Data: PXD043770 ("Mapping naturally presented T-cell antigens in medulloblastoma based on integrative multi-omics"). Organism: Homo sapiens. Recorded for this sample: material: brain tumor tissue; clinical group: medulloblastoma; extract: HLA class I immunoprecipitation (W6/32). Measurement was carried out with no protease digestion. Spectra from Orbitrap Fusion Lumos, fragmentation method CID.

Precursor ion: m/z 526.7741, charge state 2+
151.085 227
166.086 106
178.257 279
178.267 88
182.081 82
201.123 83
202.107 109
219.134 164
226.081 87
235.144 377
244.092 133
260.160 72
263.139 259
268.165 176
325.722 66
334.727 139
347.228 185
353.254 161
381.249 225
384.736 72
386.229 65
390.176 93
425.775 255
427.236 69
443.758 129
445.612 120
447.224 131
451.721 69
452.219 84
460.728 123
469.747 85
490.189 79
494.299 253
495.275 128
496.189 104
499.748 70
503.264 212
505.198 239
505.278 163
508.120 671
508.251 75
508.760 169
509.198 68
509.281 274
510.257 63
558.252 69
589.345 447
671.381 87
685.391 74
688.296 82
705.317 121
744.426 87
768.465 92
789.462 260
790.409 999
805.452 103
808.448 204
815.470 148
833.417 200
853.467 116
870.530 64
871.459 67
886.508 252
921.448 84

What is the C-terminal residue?
Tyrosine [Y].

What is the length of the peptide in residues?
9 residues.

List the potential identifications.
YVSSLLAHY
Confidence in the match: 98%
Alternatives: -

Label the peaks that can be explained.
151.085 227 ?
166.086 106 ?
178.257 279 ?
178.267 88 ?
182.081 82 y1
201.123 83 ?
202.107 109 ?
219.134 164 ?
226.081 87 ?
235.144 377 a2
244.092 133 ?
260.160 72 ?
263.139 259 b2
268.165 176 ?
325.722 66 ?
334.727 139 ?
347.228 185 ?
353.254 161 ?
381.249 225 ?
384.736 72 ?
386.229 65 ?
390.176 93 y3
425.775 255 ?
427.236 69 b8-H2O++
443.758 129 ?
445.612 120 ?
447.224 131 ?
451.721 69 ?
452.219 84 ?
460.728 123 ?
469.747 85 ?
490.189 79 ?
494.299 253 ?
495.275 128 ?
496.189 104 ?
499.748 70 ?
503.264 212 y4
505.198 239 ?
505.278 163 ?
508.120 671 ?
508.251 75 ?
508.760 169 ?
509.198 68 ?
509.281 274 ?
510.257 63 ?
558.252 69 ?
589.345 447 ?
671.381 87 ?
685.391 74 ?
688.296 82 ?
705.317 121 ?
744.426 87 ?
768.465 92 ?
789.462 260 ?
790.409 999 y7
805.452 103 ?
808.448 204 ?
815.470 148 ?
833.417 200 ?
853.467 116 ?
870.530 64 ?
871.459 67 b8
886.508 252 ?
921.448 84 ?
Probably co-isolated: NENSLFKSL [z=2] - y2 (219.13), b2 (244.09), y3 (347.23), y4 (494.30), b5 (558.25), b6 (705.32), b7 (833.42)